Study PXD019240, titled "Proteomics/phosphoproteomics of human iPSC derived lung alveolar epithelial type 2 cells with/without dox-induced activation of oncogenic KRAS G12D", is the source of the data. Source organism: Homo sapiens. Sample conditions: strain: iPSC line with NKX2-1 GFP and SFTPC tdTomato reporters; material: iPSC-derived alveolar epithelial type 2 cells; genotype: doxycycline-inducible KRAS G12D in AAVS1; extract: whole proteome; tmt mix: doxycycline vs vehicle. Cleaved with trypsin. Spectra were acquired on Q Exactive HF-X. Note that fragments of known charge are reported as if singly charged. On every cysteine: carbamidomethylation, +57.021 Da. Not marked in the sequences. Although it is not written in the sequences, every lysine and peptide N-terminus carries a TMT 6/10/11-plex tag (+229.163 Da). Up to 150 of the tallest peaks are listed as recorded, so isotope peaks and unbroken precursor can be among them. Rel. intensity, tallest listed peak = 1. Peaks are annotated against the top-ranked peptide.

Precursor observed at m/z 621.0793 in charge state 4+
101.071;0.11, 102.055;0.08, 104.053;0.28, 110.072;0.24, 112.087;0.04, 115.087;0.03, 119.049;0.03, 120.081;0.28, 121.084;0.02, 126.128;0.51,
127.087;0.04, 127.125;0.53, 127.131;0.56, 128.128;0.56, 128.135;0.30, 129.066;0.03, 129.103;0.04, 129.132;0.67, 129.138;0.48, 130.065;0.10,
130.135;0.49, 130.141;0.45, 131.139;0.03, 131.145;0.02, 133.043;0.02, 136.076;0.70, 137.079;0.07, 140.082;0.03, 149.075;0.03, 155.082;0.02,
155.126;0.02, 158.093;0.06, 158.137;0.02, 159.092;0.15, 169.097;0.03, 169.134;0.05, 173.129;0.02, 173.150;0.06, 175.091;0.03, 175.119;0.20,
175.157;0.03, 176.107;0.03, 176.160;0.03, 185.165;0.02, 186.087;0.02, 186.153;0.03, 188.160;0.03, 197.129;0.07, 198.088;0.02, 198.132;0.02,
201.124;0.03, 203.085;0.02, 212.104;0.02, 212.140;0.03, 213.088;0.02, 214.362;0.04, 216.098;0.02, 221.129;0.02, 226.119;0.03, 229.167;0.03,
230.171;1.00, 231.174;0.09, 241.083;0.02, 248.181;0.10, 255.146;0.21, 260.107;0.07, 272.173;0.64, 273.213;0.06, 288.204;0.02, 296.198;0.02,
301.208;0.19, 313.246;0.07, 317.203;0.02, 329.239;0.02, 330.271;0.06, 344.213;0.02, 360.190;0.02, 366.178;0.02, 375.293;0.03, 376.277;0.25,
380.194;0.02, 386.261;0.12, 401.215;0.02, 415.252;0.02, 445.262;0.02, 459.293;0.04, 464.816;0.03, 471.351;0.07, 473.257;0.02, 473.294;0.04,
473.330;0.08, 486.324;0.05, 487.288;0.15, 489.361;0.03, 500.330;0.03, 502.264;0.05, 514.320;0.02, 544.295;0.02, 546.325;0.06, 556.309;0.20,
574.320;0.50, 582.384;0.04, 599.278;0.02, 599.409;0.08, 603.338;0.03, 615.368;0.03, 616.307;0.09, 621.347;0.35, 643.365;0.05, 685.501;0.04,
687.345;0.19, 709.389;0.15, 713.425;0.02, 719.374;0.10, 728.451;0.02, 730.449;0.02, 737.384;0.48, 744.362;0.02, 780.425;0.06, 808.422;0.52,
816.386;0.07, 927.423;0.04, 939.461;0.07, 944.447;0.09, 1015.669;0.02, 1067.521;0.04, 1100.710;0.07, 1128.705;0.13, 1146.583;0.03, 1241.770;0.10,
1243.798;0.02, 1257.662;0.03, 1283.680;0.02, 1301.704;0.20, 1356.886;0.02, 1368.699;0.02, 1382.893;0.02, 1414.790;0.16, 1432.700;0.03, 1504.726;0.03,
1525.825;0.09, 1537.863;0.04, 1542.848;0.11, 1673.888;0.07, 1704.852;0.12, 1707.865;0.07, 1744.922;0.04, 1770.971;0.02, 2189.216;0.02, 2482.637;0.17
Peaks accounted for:
m/z 175.119: y1+
m/z 272.173: y2+
m/z 401.215: y3+
m/z 502.264: y4+
m/z 616.307: y5+
m/z 687.345: y6+
m/z 816.386: y7+
m/z 944.447: y8+
m/z 1301.704: y9+
m/z 1414.790: y10+
m/z 1542.848: y11+
m/z 1673.888: y12+
m/z 1744.922: y13+
m/z 301.208: b1+
m/z 487.288: b2+
m/z 574.320: b3+
m/z 737.384: b4+
m/z 808.422: b5+
m/z 939.461: b6+
m/z 1067.521: b7+
m/z 1537.863: b9+
m/z 158.093: y1-NH3+
m/z 255.146: y2-NH3+
m/z 599.278: y5-NH3+
m/z 927.423: y8-NH3+
m/z 1525.825: y11-NH3+
m/z 556.309: b3-H2O+
m/z 719.374: b4-H2O+
m/z 273.213: a1+
m/z 459.293: a2+
m/z 546.325: a3+
m/z 709.389: a4+
m/z 780.425: a5+
m/z 175.091: int(AM-CO)
m/z 186.087: int(AN)
m/z 198.088: int(NT-H2O)
m/z 203.085: int(AM)
m/z 216.098: int(NT)
m/z 260.107: int(MQ)
m/z 471.351: int(LK)
m/z 486.324: int(KQ)
m/z 599.409: int(QLK)
m/z 615.368: int(KQE)
m/z 728.451: int(LKQE)
m/z 730.449: int(MQLK)
m/z 101.071: immonium Q
m/z 102.055: immonium E
m/z 104.053: immonium M
m/z 112.087: immonium R-NH3
m/z 136.076: immonium Y
m/z 159.092: immonium W
m/z 230.171: whole tag
m/z 126.128: reporter ion
m/z 127.125: reporter ion
m/z 127.131: reporter ion
m/z 128.128: reporter ion
m/z 128.135: reporter ion
m/z 129.132: reporter ion
m/z 129.138: reporter ion
m/z 130.135: reporter ion
m/z 130.141: reporter ion
m/z 131.139: reporter ion
m/z 131.145: reporter ion
m/z 137.079: immonium Y iso1
m/z 231.174: whole tag iso1
Proposed peptides:
* AWSYAMQLKQEANTEPR, probability 0.99
Modifications: only the fixed ones; Intensity explained: 75%; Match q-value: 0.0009; Neutral mass: 2480.288 Da; Residues the ladder does not order: none